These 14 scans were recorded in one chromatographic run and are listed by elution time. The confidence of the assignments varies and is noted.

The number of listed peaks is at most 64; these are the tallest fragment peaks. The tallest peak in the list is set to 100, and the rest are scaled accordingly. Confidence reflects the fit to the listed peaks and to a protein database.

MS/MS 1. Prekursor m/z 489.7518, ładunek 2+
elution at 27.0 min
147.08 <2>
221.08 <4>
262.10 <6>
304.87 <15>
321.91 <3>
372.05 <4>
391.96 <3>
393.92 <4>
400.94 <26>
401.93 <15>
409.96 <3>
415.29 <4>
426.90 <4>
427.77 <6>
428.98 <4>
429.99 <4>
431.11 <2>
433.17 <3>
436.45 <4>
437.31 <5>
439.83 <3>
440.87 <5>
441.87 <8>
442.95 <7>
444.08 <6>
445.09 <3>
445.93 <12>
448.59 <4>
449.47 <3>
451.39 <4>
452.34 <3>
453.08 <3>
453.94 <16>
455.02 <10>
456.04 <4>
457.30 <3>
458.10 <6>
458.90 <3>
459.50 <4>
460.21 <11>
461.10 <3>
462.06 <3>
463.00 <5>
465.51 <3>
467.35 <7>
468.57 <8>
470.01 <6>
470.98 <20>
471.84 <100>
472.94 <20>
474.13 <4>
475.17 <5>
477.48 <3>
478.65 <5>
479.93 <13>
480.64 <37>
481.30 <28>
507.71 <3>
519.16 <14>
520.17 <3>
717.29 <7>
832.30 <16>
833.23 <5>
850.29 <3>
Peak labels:
147.08 → y1
262.10 → y2
372.05 → b3
460.21 → y4
461.10 → y4+i
480.64 → prec-H2O(2+)
519.16 → b4
520.17 → b4+i
717.29 → b6
832.30 → b7
833.23 → b7+i
Likeliest peptide: RNTFPTDK
Estimated probability: 35%
Alternatives: anything else (65%)

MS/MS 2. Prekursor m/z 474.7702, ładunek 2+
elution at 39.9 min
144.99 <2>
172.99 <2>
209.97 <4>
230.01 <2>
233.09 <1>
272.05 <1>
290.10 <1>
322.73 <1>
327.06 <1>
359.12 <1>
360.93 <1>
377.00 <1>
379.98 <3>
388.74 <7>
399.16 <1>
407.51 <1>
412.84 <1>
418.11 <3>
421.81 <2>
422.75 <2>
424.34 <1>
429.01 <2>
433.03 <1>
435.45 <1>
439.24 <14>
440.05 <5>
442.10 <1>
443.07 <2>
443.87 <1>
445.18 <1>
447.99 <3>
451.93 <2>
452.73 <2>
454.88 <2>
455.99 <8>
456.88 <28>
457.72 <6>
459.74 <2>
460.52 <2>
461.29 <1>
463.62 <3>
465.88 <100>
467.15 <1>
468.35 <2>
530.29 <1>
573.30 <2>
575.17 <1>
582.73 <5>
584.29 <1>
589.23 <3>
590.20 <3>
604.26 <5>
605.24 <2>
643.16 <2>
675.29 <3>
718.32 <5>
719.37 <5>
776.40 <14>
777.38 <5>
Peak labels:
144.99 → a2
172.99 → b2
388.74 → y8(2+)
465.88 → prec-H2O(2+)
604.26 → y6
605.24 → y6+i
675.29 → y7
776.40 → y8
777.38 → y8+i
Likeliest peptide: TATAGSIISK
Estimated probability: 55%
Alternatives: anything else (45%)

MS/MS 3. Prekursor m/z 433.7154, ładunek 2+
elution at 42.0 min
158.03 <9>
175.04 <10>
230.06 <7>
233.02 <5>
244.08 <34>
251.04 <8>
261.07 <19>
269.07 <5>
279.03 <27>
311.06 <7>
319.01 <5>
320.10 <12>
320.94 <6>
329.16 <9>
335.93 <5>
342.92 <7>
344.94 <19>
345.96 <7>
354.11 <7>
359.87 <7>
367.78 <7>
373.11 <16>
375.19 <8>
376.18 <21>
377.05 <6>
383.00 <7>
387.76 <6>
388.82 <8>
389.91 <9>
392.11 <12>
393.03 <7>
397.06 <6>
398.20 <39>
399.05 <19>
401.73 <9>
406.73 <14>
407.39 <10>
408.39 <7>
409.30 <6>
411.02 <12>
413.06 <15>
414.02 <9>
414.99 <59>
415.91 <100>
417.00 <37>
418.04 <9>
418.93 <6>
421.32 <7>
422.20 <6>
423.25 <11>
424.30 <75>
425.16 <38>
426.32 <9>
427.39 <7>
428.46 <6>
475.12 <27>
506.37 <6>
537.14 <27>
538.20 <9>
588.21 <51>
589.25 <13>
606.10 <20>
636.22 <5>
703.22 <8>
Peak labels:
251.04 → a2
261.07 → y2 or b2-H2O
279.03 → b2
376.18 → y3
377.05 → y3+i
392.11 → b3
424.30 → prec-H2O(2+)
475.12 → y4
588.21 → y5
589.25 → y5+i
606.10 → b5
703.22 → y6 or b6-NH3
Likeliest peptide: YDIVDNK
Estimated probability: 85%
Alternatives: anything else (15%)
Modifications: none
Share of listed intensity explained: 29%
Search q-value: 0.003
Stretches of unproven order: Y1-D2, N6-K7

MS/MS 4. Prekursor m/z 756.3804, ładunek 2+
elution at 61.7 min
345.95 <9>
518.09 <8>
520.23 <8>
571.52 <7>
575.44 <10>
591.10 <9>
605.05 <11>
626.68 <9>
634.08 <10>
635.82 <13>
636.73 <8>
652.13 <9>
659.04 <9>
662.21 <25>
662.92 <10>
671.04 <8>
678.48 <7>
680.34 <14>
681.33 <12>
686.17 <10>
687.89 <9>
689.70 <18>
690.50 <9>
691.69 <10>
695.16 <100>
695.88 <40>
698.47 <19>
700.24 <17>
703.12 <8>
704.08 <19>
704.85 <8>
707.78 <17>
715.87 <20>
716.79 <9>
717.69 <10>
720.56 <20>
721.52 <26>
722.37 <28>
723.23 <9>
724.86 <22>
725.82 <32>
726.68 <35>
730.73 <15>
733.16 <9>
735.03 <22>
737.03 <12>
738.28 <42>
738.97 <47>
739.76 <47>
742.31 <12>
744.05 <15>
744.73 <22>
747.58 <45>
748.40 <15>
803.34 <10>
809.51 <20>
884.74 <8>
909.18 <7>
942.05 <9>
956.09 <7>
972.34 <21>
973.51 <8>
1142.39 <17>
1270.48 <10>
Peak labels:
520.23 → y4
571.52 → y9(2+)
635.82 → y10(2+)
662.21 → y5-H2O
680.34 → y5
703.12 → b6
747.58 → prec-H2O(2+)
972.34 → y7
973.51 → y7+i
1142.39 → y9
1270.48 → y10
Likeliest peptide: LQQGLYEC(cam)PIYK
Estimated probability: 75%
Alternatives: anything else (25%)

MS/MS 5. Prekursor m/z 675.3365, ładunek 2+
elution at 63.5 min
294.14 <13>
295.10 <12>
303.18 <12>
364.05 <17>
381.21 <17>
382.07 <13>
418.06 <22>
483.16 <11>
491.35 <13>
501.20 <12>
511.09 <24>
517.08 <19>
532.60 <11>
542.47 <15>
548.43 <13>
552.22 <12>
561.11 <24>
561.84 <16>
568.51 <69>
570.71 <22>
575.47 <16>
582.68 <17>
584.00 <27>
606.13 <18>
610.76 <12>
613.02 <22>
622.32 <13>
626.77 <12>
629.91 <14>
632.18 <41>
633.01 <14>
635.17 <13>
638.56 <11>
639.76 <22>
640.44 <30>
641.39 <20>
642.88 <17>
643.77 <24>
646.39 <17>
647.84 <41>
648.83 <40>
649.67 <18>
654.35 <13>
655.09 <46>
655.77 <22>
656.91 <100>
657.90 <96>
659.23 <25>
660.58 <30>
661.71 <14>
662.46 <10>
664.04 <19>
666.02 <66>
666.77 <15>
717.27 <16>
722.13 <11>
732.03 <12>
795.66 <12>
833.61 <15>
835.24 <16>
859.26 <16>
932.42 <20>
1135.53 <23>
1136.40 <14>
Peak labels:
303.18 → y2
418.06 → y3
517.08 → y4
568.51 → y9(2+)
632.18 → y5
633.01 → y5+i
666.02 → prec-H2O(2+)
859.26 → y7
932.42 → b8
1135.53 → y9
1136.40 → y9+i
Likeliest peptide: TIFEQVDVDQR
Estimated probability: 55%
Alternatives: anything else (45%)

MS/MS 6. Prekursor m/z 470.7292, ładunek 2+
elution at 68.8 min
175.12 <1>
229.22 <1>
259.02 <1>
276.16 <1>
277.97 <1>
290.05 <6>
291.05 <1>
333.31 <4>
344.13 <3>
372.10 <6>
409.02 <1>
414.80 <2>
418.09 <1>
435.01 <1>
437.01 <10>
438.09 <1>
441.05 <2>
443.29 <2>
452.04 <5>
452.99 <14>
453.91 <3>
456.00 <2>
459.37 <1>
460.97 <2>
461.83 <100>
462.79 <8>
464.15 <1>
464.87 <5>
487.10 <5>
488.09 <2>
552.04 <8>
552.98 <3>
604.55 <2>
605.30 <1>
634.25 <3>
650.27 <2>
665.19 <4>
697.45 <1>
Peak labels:
290.05 → y2
333.31 → y5(2+)
372.10 → b3-NH3
437.01 → y3
438.09 → y3+i
461.83 → prec-H2O(2+)
487.10 → b4-NH3
488.09 → b4-NH3+i
552.04 → y4
552.98 → y4+i
634.25 → b5-NH3
665.19 → y5
Likeliest peptide: QFLDFDR
Estimated probability: 85%
Alternatives: anything else (15%)
Modifications: none
Share of listed intensity explained: 70%
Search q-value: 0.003
Stretches of unproven order: Q1-F2, D6-R7

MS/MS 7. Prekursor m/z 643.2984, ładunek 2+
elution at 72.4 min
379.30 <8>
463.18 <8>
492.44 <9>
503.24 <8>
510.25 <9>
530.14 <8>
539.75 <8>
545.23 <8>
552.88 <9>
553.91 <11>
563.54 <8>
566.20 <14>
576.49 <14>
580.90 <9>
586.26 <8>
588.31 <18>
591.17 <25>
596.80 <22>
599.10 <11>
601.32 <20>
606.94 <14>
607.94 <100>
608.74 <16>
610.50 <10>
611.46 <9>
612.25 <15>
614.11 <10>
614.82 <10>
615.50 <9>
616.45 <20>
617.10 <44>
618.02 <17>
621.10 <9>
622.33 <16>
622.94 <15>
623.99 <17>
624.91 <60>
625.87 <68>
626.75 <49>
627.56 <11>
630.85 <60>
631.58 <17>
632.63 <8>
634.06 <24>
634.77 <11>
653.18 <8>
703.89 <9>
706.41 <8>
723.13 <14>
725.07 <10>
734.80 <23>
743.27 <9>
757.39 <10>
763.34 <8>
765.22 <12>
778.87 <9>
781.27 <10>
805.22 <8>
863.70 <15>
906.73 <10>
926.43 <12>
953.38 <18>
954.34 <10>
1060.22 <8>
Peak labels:
530.14 → y8(2+)
763.34 → y6-H2O
781.27 → y6
Likeliest peptide: LLYDC(cam)LDSMR
Estimated probability: 55%
Alternatives: anything else (45%)

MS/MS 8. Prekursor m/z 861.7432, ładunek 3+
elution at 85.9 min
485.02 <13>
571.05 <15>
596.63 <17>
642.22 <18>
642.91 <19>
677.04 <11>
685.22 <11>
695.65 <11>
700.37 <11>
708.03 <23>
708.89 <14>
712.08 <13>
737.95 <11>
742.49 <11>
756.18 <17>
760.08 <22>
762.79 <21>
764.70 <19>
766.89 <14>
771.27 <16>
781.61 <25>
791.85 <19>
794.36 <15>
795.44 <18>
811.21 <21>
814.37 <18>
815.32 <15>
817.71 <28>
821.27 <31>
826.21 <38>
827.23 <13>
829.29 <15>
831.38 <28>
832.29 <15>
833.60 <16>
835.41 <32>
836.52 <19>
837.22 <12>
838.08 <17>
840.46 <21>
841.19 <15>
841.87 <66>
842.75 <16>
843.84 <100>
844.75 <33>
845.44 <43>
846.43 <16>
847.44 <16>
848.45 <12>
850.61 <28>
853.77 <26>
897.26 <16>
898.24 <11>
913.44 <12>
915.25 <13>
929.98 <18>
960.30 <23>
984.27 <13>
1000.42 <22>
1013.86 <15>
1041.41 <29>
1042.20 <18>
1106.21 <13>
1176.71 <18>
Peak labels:
708.03 → b14(2+)
843.84 → b17(2+)
897.26 → y7
898.24 → y7+i
984.27 → y8 or y18(2+)
1000.42 → b20(2+)
1041.41 → y9
Likeliest peptide: LASQGC(cam)LQSALTALQGSPSEMYDR
Estimated probability: 60%
Alternatives: anything else (40%)

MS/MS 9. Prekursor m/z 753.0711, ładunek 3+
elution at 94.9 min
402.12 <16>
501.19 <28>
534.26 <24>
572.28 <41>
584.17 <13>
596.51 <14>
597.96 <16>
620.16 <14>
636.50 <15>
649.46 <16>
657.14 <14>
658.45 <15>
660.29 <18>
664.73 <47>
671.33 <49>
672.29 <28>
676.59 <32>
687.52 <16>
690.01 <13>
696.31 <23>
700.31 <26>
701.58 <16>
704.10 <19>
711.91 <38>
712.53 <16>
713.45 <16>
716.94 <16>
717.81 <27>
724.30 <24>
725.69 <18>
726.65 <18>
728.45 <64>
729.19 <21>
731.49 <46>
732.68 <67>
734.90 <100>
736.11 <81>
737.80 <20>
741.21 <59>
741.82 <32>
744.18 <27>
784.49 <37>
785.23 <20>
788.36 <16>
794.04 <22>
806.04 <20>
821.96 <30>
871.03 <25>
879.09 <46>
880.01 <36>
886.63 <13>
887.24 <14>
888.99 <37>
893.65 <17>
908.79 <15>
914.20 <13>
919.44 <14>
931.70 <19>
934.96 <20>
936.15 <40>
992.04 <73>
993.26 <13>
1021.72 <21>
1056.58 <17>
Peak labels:
402.12 → b5
501.19 → y5
572.28 → y6
671.33 → y7
672.29 → y7+i
700.31 → a9
701.58 → y15(2+)
728.45 → b17-H2O(2+) or b9
784.49 → y8
794.04 → b18(2+)
821.96 → y17(2+)
879.09 → b20(2+)
992.04 → b22(2+)
Likeliest peptide: SGGEAGGVIQGTASEATLVALLGAK
Estimated probability: 90%
Alternatives: none
Modifications: none
Share of listed intensity explained: 27%
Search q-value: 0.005
Stretches of unproven order: S1-A5, G6-V8, I9-Q10, G11-T17, G23-K25

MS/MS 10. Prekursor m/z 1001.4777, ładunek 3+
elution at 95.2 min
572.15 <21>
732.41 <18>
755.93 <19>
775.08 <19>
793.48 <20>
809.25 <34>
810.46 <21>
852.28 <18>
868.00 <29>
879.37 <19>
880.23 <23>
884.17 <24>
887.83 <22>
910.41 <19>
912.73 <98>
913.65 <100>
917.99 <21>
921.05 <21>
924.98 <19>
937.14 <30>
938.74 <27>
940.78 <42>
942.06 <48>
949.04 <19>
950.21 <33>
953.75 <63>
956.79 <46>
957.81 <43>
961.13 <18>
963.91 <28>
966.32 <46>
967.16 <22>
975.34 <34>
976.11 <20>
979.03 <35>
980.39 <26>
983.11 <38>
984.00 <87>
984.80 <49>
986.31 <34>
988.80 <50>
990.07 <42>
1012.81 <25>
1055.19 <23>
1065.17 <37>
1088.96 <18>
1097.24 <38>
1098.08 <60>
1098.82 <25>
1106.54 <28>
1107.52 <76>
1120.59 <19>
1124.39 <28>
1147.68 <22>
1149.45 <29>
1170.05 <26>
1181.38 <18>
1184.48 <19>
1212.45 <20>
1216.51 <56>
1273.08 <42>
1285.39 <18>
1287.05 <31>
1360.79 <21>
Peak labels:
572.15 → y4
809.25 → b14(2+) or b7
887.83 → b16(2+)
975.34 → b18(2+)
1216.51 → b23(2+)
1287.05 → y23(2+)
Likeliest peptide: AVIFSQYPQYSC(cam)ATTGSSLNAIADFYK
Estimated probability: 50%
Alternatives: anything else (50%)

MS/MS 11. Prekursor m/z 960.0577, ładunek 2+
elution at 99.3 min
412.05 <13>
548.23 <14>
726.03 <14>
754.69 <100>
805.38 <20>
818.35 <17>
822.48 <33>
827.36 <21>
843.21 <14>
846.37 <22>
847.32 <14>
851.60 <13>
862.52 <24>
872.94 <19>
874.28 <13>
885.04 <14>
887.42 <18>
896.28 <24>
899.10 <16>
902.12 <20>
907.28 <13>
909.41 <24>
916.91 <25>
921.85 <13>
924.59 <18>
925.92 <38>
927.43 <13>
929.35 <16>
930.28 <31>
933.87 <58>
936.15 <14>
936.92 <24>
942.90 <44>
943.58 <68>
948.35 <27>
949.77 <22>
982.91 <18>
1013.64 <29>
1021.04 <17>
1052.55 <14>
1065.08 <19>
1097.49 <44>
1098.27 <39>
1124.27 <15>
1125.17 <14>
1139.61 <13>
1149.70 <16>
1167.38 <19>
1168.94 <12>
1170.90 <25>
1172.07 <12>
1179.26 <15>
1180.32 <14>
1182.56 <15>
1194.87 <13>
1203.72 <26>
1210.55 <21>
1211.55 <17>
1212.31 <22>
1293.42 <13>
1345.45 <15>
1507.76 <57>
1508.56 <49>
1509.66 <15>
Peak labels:
412.05 → b4
548.23 → y4
754.69 → y13(2+)
805.38 → b8-NH3
822.48 → b8
846.37 → y15(2+)
1097.49 → y9
1210.55 → y10
1211.55 → y10+i
1507.76 → y13
1508.56 → y13+i
Likeliest peptide: NLALPSILPNPQLPYIR
Estimated probability: 30%
Alternatives: anything else (70%)

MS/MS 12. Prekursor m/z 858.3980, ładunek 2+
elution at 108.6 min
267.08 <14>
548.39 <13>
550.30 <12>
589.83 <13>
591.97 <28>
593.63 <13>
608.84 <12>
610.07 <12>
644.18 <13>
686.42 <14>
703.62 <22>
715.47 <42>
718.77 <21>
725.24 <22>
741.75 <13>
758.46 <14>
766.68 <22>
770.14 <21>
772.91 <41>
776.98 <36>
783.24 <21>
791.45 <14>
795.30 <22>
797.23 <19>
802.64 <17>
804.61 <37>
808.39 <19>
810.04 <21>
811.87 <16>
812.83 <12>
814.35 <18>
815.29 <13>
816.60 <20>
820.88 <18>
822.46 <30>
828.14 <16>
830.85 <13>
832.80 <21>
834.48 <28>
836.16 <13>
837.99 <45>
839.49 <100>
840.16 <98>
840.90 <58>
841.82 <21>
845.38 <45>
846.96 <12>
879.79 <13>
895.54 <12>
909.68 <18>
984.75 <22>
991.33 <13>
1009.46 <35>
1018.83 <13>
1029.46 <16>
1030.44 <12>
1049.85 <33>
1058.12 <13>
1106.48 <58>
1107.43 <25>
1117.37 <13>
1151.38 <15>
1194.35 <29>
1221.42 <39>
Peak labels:
610.07 → b5
758.46 → y12(2+)
822.46 → b7
1009.46 → y8
1106.48 → y9
1107.43 → y9+i
1221.42 → y10
Likeliest peptide: AEFFDPDEWATLFK
Estimated probability: 35%
Alternatives: anything else (65%)

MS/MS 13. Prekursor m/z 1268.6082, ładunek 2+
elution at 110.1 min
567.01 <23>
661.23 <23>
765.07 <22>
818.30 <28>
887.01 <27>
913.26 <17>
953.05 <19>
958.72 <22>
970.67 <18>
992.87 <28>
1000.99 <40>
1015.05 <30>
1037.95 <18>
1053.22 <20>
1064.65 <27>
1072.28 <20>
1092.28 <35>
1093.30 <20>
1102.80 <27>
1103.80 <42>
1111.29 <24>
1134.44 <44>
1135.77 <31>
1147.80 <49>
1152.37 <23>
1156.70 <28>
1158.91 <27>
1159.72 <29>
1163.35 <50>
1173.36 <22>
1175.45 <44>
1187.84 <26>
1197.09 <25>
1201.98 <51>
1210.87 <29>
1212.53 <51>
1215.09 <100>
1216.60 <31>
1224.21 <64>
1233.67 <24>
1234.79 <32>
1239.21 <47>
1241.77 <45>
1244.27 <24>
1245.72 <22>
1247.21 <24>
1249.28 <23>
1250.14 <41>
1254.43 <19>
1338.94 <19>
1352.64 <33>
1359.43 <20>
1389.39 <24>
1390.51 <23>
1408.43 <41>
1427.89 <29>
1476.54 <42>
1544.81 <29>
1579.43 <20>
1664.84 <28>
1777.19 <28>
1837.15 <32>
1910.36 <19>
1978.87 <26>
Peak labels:
661.23 → b6
765.07 → y6
1092.28 → y9
1093.30 → y9+i
1147.80 → y21(2+)
1163.35 → y10
1212.53 → y22(2+)
1389.39 → y12
1390.51 → y12+i
Likeliest peptide: IEFGVDSDGNILLADVIDSDSWR
Estimated probability: 35%
Alternatives: anything else (65%)

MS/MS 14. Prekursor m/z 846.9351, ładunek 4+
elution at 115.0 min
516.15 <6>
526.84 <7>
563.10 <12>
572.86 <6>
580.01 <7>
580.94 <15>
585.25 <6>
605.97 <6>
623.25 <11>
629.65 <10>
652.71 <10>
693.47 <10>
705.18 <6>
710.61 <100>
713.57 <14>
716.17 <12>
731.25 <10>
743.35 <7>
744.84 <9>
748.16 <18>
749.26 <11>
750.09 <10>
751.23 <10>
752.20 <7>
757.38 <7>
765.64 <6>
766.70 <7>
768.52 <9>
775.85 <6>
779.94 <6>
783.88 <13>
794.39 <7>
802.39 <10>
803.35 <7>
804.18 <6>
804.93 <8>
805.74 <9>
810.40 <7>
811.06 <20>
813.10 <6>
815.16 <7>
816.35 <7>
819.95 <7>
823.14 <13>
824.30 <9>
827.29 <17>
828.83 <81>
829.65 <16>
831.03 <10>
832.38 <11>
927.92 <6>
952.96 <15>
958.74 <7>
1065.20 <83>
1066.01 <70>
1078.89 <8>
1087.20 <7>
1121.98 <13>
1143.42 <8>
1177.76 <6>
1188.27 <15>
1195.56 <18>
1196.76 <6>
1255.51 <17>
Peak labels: no assignments
Likeliest peptide: not identified

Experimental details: The sample analysed here came from Pieris rapae rapae. Sample conditions: health: wild-caught adult male. The enzyme used for digestion was trypsin. Fragmentation was carried out by CID, with Orbitrap Fusion Lumos as the instrument. Fragment masses are of low resolution, good to about 0.5 m/z.